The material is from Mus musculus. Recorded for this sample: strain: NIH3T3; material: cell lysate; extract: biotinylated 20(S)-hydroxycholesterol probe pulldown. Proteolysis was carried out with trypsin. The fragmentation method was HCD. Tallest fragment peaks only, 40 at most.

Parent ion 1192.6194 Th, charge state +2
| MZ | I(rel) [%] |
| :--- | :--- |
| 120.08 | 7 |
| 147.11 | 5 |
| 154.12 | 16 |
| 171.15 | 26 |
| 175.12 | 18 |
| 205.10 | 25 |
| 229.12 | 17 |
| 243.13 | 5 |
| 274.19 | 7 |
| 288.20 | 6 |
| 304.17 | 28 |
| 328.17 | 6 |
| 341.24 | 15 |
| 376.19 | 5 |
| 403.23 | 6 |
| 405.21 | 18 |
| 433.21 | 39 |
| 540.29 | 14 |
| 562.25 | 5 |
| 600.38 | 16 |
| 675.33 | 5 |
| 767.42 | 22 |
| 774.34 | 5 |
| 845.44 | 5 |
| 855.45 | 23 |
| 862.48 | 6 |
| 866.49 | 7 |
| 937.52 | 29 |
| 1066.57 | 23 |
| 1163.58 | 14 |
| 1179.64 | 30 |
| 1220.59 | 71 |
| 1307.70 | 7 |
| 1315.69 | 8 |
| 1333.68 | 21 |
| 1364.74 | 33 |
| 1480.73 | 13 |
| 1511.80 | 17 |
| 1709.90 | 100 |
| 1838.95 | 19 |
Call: GFVEIEPTFGQLEAVNLHEVR 99%
Modifications: none; Precursor error: +3.0 ppm; Explained intensity: 68%; Backbone bonds with an ion: 17 of 20; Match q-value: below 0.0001; Protein: Platelet-derived growth factor receptor alpha (Pdgfra, P26618); Precursor neutral mass: 2383.224 Da
Fragment assignments:
mz,ion
120.08,imm F
175.12,y1
205.10,b2
229.12,int(VE)
243.13,int(EI)
274.19,y2
304.17,b3
376.19,int(FVE)
403.23,y3
405.21,a4
433.21,b4
540.29,y4
675.33,b6
767.42,y6
855.45,y15++
866.49,y7
937.52,y8
1066.57,y9
1179.64,y10
1307.70,y11
1364.74,y12
1511.80,y13
1709.90,y15
1838.95,y16